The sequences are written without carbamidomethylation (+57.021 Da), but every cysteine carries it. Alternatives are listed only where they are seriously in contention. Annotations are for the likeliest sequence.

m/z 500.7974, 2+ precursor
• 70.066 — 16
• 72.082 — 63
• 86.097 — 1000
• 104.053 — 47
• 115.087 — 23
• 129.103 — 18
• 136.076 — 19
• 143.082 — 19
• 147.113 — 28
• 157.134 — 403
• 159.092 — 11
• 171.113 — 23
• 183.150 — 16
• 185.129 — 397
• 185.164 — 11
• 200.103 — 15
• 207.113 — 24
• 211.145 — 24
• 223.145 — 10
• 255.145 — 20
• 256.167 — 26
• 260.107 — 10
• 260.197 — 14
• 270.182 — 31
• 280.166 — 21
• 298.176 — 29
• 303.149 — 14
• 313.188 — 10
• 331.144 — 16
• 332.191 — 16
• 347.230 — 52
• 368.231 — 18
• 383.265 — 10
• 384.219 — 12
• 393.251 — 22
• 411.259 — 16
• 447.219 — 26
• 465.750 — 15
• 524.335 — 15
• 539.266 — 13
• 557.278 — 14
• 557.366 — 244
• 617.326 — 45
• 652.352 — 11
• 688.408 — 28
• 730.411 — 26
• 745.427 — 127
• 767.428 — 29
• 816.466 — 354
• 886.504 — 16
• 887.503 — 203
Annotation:
mz,ion
147.113,y1 +K
260.197,y2 +I
347.230,y3 +S
557.366,y5 +PL
688.408,y6 +M
745.427,y7 +G
816.466,y8 +A
887.503,y9 +A
185.129,b2 +IA
256.167,b3 +A
313.188,b4 +G
129.103,y1-H2O
270.182,y5-H2O^2
157.134,a2
115.087,AA-CO internal
143.082,AA internal
183.150,PL-CO internal
200.103,AAG internal
211.145,PL internal
260.107,AGM internal
280.166,PLS-H2O internal
298.176,PLS internal
331.144,AAGM internal
411.259,PLSI internal
70.066,imm(P)
86.097,imm(L/I)
104.053,imm(M)
Top candidate: IAAGMPLSIK (0.99)
Calculated mass: 999.5787 Da
Taxon: Photorhabdus laumondii
Stretches of unproven order: P6-L7

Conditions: The material is from Photorhabdus laumondii. The digesting enzyme was trypsin. The peptides were measured on Q Exactive.